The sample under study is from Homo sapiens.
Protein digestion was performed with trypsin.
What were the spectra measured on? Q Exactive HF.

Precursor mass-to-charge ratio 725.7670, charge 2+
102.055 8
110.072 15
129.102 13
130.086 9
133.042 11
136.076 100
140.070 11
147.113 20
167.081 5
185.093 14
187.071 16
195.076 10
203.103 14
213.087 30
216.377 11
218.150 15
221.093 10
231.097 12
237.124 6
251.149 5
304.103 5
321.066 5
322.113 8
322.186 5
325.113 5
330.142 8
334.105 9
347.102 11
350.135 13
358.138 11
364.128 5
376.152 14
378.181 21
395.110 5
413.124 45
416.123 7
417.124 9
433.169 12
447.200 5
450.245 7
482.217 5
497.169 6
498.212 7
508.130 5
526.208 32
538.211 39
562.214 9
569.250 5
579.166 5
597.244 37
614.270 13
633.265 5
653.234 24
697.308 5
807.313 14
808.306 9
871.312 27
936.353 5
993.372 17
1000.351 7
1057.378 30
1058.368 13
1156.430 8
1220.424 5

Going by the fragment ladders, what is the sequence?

Precursor at m/z 725.7670 and 2+, hence neutral mass 1449.519 Da.

y ions, from the C-terminus, starting at water plus a proton (19.018):
y1 147.113: +128.095 = K
y2 218.150: +71.037 = A
y3 378.181: +160.031 = C(+57.02)
y4 538.211: +160.030 = C(+57.02)
y5 653.234: +115.023 = D
y7 871.312: +218.078 = a gap that could be A + M(+15.99), or M + S
y8 1000.351: +129.039 = E
y9 1057.378: +57.027 = G
y10 1220.424: +163.046 = Y
Spacing between the final y ion and MH+: 230.10 = a gap that could be E + T, or M + V

Combined: <230.10>YGE<218.078>DC[+57.0215]C[+57.0215]AK. These steps give only the mass of each gap.

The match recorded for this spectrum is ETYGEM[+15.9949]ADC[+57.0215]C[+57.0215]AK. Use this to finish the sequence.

- ET: calculated 230.090, observed 230.10
- M[+15.9949]A: calculated 218.073, observed 218.078
Its calculated mass is 1449.521 Da, and the precursor gives 1449.519.

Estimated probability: 0.99
Ions assigned:
102.055 → a1
129.102 → y1-H2O
130.086 → y1-NH3
133.042 → imm(C(cam))
136.076 → imm(Y)
147.113 → y1
187.071 → internal GE
203.103 → a2
213.087 → b2-H2O
218.150 → y2
221.093 → internal YG
231.097 → b2
321.066 → internal C[+57.0215]C[+57.0215]
334.105 → internal GEM[+15.9949]
347.102 → internal ADC[+57.0215]
350.135 → internal YGE
376.152 → b3-H2O
378.181 → y3
433.169 → b4-H2O
497.169 → internal YGEM[+15.9949]
538.211 → y4
562.214 → b5-H2O
653.234 → y5
807.313 → y7-CH4SO
871.312 → y7
936.353 → y8-CH4SO
993.372 → y9-CH4SO
1000.351 → y8
1057.378 → y9
1220.424 → y10